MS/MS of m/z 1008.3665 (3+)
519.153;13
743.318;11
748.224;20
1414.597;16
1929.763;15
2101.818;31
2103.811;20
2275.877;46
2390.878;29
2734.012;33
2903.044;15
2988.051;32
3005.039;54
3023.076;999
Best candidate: C[Propionamide]DNDNDC[Propionamide]GDNSDEAGC[Propionamide]SHSC[Propionamide]SSTQFK
Reliability: possible, 60%
Interpreted peaks:
1929.763 → y17
2101.818 → y19
2275.877 → y20
2390.878 → y21
2734.012 → y24
519.153 → b4
748.224 → b6
3023.076 → precursor

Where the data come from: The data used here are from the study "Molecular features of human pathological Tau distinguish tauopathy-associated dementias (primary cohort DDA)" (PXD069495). The origin of the sample is Homo sapiens. The sample: material: cerebral cortex; clinical group: Alzheimer disease; extract: sarkosyl-insoluble fraction. The proteins were cleaved with trypsin. Instrument | timsTOF Pro.